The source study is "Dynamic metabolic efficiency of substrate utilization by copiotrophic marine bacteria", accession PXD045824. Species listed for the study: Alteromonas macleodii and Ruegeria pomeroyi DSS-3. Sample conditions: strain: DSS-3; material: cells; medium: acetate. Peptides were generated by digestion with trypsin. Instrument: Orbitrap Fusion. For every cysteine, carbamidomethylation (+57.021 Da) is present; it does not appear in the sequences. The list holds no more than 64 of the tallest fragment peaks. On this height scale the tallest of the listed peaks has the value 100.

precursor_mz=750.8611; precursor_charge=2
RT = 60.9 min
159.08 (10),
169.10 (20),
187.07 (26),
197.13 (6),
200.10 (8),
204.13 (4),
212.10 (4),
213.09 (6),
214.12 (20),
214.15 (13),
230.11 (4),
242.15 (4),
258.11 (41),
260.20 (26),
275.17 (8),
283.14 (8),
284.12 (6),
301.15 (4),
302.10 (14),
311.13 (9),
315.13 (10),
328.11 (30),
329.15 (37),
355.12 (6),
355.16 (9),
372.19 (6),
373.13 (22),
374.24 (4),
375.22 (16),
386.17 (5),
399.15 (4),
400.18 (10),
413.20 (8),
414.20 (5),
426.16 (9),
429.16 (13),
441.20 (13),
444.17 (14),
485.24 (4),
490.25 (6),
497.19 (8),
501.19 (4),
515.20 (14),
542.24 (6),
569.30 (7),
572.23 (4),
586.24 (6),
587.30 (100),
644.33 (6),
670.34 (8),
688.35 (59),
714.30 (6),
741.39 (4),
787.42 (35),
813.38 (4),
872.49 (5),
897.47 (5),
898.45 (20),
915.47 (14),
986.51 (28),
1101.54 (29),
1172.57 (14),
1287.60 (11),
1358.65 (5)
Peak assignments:
m/z 159.08: internal-AD-CO
m/z 187.07: internal-AD
m/z 200.10: internal-AQ
m/z 213.09: internal-PD
m/z 214.12: b3
m/z 258.11: internal-AAD
m/z 260.20: y2
m/z 301.15: a4
m/z 302.10: internal-DAD
m/z 311.13: b4-H2O
m/z 315.13: internal-DAQ
m/z 328.11: internal-PDD
m/z 329.15: b4
m/z 372.19: a5
m/z 373.13: internal-ADAD
m/z 375.22: y3
m/z 386.17: internal-ADAQ
m/z 400.18: b5
m/z 413.20: internal-VTPD
m/z 414.20: internal-DAQV
m/z 429.16: internal-TPDD
m/z 441.20: internal-PDDL
m/z 490.25: y4
m/z 497.19: b6-H2O
m/z 515.20: b6
m/z 569.30: y5-H2O
m/z 586.24: b7
m/z 587.30: y5
m/z 670.34: y6-H2O
m/z 688.35: y6
m/z 714.30: b8
m/z 787.42: y7
m/z 813.38: b9
m/z 897.47: y8-H2O
m/z 898.45: y8-NH3
m/z 915.47: y8
m/z 986.51: y9
m/z 1101.54: y10
m/z 1172.57: y11
m/z 1287.60: y12
m/z 1358.65: y13
Peptide candidates: {"AAADADAQVTPDDLK": "99%"}
Molecular formula: C62H101N17O26
Monoisotopic mass: 1499.7104 Da
Explained intensity: 82%
Bonds covered: 12 of 14
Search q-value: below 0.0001
From protein: Cyclase family protein (SPO0761, Q5LVE1)
Order not fixed by the main ion series: L14-K15